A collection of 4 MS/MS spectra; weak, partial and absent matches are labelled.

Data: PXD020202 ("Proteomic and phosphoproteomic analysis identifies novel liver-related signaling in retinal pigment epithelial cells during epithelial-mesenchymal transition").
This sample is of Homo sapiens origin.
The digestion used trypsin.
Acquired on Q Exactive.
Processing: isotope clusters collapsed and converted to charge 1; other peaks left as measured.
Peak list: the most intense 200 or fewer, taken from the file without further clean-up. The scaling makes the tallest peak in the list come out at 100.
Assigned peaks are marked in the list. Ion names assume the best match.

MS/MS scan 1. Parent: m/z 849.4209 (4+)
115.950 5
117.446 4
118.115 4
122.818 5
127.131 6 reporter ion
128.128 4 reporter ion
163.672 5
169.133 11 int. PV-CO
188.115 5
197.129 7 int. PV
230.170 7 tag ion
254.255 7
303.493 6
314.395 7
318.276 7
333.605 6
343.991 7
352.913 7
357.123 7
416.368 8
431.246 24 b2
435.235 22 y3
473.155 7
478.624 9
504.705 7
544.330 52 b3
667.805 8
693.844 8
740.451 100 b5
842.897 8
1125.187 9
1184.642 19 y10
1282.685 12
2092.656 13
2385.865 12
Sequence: [+229.1629]-NSLPVPVLETY[+79.9663]NTC[+57.0215]DTPPPLNNLTPYR, outside chance; alternatively [+229.1629]-NSLPVPVLETYNTC[+57.0215]DT[+79.9663]PPPLNNLTPYR, outside chance; alternatively [+229.1629]-NSLPVPVLET[+79.9663]YNTC[+57.0215]DTPPPLNNLTPYR, outside chance
The site of the modification is ambiguous.

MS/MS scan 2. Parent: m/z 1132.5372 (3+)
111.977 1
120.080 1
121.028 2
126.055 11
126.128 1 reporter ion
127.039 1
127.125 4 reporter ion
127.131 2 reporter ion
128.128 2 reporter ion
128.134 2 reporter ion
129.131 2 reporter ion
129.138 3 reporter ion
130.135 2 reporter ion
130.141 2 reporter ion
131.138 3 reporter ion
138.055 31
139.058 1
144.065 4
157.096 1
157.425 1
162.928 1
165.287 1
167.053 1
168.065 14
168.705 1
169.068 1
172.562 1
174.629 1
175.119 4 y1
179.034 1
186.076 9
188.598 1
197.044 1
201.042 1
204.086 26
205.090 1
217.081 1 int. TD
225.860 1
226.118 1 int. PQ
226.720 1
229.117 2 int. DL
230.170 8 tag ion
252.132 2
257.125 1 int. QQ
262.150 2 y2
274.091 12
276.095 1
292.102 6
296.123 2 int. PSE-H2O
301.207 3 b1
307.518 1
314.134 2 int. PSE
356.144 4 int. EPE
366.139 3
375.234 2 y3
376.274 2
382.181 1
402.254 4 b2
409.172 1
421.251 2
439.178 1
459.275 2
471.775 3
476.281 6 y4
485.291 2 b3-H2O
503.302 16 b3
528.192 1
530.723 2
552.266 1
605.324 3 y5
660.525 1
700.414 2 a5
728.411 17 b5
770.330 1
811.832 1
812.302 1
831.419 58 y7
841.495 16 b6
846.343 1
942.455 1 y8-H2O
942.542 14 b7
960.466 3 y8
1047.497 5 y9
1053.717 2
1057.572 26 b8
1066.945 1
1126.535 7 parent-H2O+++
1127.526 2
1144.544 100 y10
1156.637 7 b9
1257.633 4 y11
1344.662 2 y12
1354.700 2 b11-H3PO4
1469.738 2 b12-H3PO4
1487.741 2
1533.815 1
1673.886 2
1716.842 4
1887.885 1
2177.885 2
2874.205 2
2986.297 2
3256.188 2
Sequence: [+229.1629]-ATTPQLTDVS[+79.9663]EDLDQQSLPSEPEETLSR, favoured; alternatively [+229.1629]-ATTPQLTDVSEDLDQQS[+79.9663]LPSEPEETLSR, outside chance
The site of the modification is ambiguous.

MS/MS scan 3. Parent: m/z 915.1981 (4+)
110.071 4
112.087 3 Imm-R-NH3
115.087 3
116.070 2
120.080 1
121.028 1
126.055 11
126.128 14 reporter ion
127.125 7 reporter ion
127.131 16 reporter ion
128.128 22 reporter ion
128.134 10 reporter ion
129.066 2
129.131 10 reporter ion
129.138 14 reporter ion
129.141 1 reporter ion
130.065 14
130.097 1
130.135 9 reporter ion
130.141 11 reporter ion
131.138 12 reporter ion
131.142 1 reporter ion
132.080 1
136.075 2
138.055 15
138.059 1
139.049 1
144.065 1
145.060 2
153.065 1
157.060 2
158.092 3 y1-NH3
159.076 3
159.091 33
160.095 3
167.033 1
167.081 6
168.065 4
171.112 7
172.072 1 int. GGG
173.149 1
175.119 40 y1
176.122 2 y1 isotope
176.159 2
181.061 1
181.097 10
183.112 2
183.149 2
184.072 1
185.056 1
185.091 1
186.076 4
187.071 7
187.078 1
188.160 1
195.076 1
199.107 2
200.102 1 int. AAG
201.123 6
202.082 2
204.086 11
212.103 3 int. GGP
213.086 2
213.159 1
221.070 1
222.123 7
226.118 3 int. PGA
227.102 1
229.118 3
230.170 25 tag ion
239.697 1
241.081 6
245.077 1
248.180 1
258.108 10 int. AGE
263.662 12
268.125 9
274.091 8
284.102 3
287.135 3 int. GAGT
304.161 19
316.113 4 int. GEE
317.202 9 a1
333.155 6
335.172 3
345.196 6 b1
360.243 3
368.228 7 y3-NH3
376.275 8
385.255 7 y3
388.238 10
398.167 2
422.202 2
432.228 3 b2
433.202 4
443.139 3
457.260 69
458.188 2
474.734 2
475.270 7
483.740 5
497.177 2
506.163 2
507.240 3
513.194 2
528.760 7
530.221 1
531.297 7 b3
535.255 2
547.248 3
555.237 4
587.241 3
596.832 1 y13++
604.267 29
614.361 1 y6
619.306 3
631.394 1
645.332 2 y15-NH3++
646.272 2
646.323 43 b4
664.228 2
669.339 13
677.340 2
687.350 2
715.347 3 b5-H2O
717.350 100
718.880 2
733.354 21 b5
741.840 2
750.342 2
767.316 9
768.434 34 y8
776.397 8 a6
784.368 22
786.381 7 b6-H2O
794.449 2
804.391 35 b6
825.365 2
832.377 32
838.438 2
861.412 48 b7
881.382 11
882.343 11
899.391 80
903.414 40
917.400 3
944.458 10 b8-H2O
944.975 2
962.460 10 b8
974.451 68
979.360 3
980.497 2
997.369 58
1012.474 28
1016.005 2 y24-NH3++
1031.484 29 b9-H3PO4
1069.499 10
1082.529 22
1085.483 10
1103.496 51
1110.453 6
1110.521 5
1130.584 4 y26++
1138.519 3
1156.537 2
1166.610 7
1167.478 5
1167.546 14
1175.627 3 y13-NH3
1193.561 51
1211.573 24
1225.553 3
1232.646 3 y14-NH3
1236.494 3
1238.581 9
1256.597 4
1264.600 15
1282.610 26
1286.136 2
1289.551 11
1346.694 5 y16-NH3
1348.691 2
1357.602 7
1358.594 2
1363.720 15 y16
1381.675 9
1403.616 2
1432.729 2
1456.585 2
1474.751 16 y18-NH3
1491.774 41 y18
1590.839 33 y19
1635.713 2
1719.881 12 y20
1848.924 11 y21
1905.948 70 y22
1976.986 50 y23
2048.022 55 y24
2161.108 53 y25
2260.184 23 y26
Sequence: [+229.1629]-DSVDSAGTS[+79.9663]PTAVLAAGEEVGAGGGPGGGRPGAGTPLR, probable
PTMs: a TMT 6/10/11-plex tag on the N-terminus and phosphorylation on S9
Chemical formula: C146[13C]4H247N45[15N]O58P
Error: -0.0 ppm

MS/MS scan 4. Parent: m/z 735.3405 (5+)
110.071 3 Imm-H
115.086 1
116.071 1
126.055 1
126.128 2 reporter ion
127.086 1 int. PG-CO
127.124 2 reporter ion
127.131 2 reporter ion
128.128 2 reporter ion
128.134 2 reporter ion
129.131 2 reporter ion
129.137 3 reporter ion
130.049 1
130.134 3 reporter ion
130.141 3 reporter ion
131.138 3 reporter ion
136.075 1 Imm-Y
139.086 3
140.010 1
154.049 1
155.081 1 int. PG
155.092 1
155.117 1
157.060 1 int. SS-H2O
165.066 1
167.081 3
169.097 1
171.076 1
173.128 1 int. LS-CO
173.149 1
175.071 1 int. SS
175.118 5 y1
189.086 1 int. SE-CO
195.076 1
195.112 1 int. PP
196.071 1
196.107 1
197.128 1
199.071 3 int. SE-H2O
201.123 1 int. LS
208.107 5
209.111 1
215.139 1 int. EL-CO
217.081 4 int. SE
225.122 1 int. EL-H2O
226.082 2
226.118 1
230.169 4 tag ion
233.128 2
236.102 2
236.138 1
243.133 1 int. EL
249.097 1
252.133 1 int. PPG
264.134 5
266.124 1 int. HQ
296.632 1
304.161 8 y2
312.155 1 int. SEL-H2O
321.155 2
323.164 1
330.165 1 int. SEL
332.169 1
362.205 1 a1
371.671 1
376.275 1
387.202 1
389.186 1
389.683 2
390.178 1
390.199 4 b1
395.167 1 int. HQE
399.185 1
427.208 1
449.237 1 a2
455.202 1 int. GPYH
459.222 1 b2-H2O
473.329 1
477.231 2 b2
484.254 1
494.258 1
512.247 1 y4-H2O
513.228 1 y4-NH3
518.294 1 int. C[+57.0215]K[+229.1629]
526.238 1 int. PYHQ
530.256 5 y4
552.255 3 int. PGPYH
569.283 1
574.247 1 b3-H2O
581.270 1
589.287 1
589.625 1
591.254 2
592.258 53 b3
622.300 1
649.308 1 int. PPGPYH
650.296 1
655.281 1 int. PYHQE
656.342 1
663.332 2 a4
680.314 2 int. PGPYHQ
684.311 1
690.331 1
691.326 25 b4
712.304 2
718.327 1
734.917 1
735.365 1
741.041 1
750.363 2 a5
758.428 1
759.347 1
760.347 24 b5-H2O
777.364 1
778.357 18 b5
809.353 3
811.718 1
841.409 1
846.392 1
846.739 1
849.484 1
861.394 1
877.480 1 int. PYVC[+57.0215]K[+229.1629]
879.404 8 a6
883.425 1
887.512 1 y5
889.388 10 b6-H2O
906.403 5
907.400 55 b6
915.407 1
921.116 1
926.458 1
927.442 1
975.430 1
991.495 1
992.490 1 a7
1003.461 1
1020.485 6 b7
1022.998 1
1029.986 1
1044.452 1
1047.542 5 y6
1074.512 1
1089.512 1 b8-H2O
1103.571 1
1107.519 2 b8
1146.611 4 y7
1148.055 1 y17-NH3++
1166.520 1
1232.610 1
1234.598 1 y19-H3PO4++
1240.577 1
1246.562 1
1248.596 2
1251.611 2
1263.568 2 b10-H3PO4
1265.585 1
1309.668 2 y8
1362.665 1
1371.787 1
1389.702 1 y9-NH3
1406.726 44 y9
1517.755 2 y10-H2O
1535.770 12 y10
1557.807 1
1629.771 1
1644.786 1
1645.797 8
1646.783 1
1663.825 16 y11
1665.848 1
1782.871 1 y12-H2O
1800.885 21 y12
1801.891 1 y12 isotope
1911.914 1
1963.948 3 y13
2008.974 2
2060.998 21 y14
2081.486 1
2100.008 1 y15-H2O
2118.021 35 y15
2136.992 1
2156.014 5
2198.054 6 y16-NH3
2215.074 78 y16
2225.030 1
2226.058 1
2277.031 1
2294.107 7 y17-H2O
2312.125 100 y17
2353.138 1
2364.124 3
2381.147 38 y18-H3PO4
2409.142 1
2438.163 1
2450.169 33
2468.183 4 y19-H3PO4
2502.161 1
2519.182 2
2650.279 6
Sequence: [+229.1629]-C[+57.0215]SDVSELSSS[+79.9663]PPGPYHQEPYVC[+57.0215]K[+229.1629]PEER, probable; alternatively [+229.1629]-C[+57.0215]SDVSELSS[+79.9663]SPPGPYHQEPYVC[+57.0215]K[+229.1629]PEER, outside chance
The site of the modification is ambiguous.
PTMs: a TMT 6/10/11-plex tag on the N-terminus, carbamidomethylation on C1, phosphorylation on S10, carbamidomethylation on C22 and a TMT 6/10/11-plex tag on K23
Chemical formula: C149[13C]8H241N38[15N]2O55PS2
Error: -0.5 ppm